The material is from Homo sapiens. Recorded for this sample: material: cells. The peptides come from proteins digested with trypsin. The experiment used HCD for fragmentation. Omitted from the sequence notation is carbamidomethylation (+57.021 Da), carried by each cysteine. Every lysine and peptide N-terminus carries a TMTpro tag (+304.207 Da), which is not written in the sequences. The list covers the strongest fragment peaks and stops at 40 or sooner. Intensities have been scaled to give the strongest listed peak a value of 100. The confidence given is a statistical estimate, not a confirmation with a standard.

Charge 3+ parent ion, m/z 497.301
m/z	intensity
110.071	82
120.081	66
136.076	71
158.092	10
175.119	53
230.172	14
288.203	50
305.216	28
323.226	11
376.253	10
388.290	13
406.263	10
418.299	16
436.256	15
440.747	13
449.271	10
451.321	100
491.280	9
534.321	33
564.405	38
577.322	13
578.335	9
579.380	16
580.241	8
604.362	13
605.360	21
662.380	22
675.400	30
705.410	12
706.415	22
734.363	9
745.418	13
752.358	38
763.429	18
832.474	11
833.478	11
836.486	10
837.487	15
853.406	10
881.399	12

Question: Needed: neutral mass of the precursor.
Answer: The expression (m/z − 1.00728) × 3 evaluates to 1488.881 Da.

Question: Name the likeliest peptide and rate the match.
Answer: TQAGTYIK
Chance of being right: 99%

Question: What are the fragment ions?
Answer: y1 = 451.321, immonium Y = 136.076, y2 = 564.405, b2 = 534.321, cleaved tag = 305.216, b4 = 662.380, b3 = 605.360, b5 = 763.429, b5-H2O = 745.418, b1 = 406.263